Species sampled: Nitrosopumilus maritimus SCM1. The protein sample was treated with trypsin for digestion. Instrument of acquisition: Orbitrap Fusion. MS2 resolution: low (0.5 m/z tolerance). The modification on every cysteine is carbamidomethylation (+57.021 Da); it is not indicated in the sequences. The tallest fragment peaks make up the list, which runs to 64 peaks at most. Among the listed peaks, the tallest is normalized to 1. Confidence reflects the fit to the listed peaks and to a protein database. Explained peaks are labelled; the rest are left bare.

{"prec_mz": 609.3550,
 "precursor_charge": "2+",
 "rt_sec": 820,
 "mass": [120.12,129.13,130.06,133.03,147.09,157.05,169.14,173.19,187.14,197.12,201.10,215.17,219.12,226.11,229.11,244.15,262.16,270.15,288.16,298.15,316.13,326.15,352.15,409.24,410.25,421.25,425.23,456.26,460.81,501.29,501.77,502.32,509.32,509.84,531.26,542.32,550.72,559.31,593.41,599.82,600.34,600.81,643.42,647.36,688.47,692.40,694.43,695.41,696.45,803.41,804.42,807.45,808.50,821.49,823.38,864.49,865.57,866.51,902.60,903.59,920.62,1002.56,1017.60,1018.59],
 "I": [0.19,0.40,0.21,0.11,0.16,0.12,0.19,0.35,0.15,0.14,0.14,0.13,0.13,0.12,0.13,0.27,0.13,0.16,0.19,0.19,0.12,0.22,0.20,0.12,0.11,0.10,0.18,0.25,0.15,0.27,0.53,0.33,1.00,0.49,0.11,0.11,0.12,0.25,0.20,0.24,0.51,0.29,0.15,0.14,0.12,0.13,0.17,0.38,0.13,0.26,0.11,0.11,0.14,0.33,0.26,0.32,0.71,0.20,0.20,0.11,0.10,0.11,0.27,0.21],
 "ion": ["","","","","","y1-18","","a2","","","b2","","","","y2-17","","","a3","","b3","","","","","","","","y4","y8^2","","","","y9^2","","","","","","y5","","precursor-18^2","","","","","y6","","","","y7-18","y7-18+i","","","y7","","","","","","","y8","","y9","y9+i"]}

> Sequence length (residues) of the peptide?
A total of 11 residues.

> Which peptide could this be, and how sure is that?
TVPVEVHPLAR
Assignment confidence: confident
Not ruled out: n/a

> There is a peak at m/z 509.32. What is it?
Peak at m/z 509.32, assigned y9^2: the last 9 residues (PVEVHPLAR), charge 2+.

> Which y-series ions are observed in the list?
y4, y5, y6, y7, y8 and y9.